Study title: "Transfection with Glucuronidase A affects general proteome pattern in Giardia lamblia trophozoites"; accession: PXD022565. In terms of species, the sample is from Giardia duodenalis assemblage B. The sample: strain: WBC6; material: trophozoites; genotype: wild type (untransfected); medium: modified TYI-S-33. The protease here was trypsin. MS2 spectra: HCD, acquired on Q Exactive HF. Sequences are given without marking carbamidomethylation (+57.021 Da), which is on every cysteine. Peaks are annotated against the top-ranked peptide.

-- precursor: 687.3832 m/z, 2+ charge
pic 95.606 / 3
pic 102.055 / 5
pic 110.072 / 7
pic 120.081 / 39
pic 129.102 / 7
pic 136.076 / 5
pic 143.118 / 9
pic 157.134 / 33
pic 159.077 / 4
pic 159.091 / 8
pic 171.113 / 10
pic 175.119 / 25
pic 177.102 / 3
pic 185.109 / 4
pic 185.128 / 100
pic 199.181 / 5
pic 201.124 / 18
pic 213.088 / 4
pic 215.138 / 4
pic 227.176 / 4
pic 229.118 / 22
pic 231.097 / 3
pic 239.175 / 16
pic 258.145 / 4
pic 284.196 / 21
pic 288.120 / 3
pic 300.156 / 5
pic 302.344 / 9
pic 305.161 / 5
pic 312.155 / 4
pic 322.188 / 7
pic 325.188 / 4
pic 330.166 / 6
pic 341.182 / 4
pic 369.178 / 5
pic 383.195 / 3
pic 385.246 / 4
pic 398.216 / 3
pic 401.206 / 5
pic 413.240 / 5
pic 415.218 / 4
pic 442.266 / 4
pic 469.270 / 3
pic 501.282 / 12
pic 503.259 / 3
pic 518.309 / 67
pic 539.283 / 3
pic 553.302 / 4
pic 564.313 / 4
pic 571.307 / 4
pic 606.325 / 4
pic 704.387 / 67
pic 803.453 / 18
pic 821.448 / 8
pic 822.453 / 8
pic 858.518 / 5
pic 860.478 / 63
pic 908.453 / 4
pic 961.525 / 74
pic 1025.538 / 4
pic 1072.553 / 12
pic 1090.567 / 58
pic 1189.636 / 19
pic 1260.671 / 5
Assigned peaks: E immonium = 102.055; F immonium = 120.081; internal-AV-CO = 143.118; a2+ = 157.134; internal-TG = 159.077; W immonium = 159.091; internal-AV = 171.113; y1+ = 175.119; b2+ = 185.128; internal-VE-CO = 201.124; internal-ET-H2O = 213.088; internal-VE = 229.118; internal-ET = 231.097; internal-TGV = 258.145; b3+ = 284.196; internal-ETG = 288.120; internal-AVE = 300.156; y2-NH3+ = 305.161; internal-VET-H2O = 312.155; y2+ = 322.188; internal-VET = 330.166; a4+ = 385.246; internal-AVET = 401.206; b4+ = 413.240; y4-NH3+ = 501.282; y4+ = 518.309; b6-H2O+ = 553.302; b6+ = 571.307; y5+ = 704.387; y6+ = 803.453; y7+ = 860.478; y8+ = 961.525; y9-H2O+ = 1072.553; y9+ = 1090.567; y10+ = 1189.636; y11+ = 1260.671
Suggested sequence: LAVETGVWPVFR (99%)
Mods: none
Mass error: +1.1 ppm
Explained intensity: 84%
From protein: pyruvate dehydrogenase (NADP(+)) (QR46_1528, A0A132NWP1)
Residues: 1165-1176
Species: Giardia duodenalis
Order not shown by the fragments: P9-V10